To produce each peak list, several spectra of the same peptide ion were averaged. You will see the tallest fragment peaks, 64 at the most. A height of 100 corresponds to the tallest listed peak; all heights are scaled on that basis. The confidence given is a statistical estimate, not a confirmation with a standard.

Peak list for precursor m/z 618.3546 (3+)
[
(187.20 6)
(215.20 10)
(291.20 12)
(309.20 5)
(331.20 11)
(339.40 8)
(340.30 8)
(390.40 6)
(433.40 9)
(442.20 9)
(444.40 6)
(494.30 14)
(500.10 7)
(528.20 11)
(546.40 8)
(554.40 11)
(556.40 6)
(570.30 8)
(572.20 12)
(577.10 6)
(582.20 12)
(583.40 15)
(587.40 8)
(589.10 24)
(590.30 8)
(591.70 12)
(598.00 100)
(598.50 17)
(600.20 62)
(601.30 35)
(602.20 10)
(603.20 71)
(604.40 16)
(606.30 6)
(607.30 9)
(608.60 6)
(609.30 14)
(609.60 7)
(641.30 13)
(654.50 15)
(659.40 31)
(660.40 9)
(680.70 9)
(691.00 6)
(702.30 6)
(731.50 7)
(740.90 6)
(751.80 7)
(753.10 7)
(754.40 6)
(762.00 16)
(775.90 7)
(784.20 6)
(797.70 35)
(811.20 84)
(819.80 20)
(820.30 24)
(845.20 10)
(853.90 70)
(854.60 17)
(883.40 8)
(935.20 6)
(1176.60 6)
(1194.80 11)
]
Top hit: TLAFLIPTIEM(+15.99)LYALK, probability 99%
Calculated mass: 1852.0420 Da | Organism: Schizosaccharomyces pombe | Stretches of unproven order: T1-L2, A3-L5, P7-I9
Peak labels:
a2 187.20
b2 215.20
y3 331.20
y7²⁺ 442.20
y4 494.30
b5-H2O 528.20
b5 546.40
y10²⁺ 598.00
y5 607.30
b6-H2O 641.30
y11²⁺ 654.50
b6 659.40
b6 M+1 660.40
b12²⁺ 680.70
b13-H2O²⁺ 753.10
y6 754.40
b13²⁺ 762.00
b14²⁺ 797.70
y14-H2O²⁺ 811.20
y14²⁺ 820.30
b15-H2O²⁺ 845.20
b15²⁺ 853.90
y7 883.40
y10-H2O 1176.60
y10 1194.80

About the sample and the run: The sample was prepared from Schizosaccharomyces pombe. Fragmentation technique: CID. MS2 resolution: low (0.5 m/z tolerance).